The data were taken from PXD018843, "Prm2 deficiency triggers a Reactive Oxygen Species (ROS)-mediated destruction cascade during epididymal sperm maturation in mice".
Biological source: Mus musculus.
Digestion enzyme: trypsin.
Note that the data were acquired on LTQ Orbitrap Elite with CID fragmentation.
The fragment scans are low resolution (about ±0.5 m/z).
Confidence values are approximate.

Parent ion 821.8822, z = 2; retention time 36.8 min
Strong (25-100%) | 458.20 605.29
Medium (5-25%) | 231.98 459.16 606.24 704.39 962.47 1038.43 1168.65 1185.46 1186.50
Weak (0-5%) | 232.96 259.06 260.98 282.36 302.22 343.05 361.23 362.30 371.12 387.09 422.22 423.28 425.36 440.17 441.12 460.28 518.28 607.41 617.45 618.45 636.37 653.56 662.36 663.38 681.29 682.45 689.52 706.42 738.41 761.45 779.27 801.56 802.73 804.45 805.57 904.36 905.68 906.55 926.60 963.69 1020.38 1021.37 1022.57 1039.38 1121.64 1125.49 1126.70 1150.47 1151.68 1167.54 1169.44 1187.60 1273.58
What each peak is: 231.98 (y2 +GR), 361.23 (y3 +E), 458.20 (y4 +P), 605.29 (y5 +F), 704.39 (y6 +V), 962.47 (y9 +GSN), 1125.49 (y10 +Y), 371.12 (b3 +LEQ), 518.28 (b4 +M(+15.99)), 681.29 (b5 +Y), 1038.43 (b9), 1185.46 (b10 +F), 440.17 (y4-H2O), 1020.38 (b9-H2O), 1021.37 (b9-NH3), 1167.54 (b10-H2O), 459.16 (y4 M+1), 606.24 (y5 M+1), 682.45 (b5 M+1), 1022.57 (b9-NH3 M+1), 1039.38 (b9 M+1), 1186.50 (b10 M+1)
Top candidate: LEQM(+15.99)YGSNVFPEGR
P(correct): 0.99
Mods: oxidation on M4
Matched intensity: 73%
Measured neutral mass: 1641.750 Da